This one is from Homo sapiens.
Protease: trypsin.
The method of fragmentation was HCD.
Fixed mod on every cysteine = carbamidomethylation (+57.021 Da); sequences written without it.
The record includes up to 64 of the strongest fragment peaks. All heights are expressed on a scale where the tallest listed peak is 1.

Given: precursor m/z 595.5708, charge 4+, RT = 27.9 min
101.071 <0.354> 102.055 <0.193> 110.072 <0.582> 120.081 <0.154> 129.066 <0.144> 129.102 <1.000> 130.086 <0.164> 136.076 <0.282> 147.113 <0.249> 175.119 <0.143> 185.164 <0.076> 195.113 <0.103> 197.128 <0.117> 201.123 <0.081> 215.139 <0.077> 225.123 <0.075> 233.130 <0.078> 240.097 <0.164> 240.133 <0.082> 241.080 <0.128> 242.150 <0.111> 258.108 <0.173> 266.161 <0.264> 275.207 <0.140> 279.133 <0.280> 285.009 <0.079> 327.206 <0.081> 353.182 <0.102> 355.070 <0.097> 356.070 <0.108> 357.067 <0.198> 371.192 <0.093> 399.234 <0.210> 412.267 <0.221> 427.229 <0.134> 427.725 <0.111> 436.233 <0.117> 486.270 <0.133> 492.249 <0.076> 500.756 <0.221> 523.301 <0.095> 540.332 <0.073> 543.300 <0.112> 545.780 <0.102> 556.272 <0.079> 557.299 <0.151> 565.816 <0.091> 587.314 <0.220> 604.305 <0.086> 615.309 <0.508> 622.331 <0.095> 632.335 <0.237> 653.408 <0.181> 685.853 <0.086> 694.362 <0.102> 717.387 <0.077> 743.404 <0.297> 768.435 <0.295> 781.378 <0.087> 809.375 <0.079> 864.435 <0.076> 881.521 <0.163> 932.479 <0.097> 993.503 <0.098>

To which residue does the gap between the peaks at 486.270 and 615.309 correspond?
The interval measures 129.039 and matches glutamate (E), residue mass 129.043.

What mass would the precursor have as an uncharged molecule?
Subtract 1.00728 from the m/z and multiply the result by 4: 2378.254 Da.

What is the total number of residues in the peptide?
It has 19 residues.

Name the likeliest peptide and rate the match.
{"RLESEKQELQEQLDLQHKK": "99%"}

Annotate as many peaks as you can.
101.071 = Q immonium, 102.055 = E immonium, 110.072 = H immonium, 129.102 = y1-H2O, 130.086 = y1-NH3, 147.113 = y1, 240.097 = int. QE-H2O, 242.150 = int. LQ, 258.108 = int. QE, 266.161 = int. HK, 275.207 = y2, 327.206 = y5^2, 353.182 = int. QEL-H2O, 371.192 = int. QEL, 399.234 = b3, 412.267 = y3, 427.229 = b7-H2O^2, 427.725 = b7-NH3^2, 436.233 = b7^2, 486.270 = b4, 500.756 = b8^2, 523.301 = y4-NH3, 557.299 = b9^2, 587.314 = a5, 615.309 = b5, 653.408 = y5, 685.853 = b11^2, 743.404 = b6, 768.435 = y6, 881.521 = y7

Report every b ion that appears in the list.
b3, b4, b5, b6, b7, b8, b9 and b11.

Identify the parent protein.
Mitotic spindle assembly checkpoint protein MAD1 (MAD1L1, Q9Y6D9), residues 182 to 200.

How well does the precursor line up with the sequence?
Referenced to the computed m/z of 595.5711, the error is -0.5 ppm.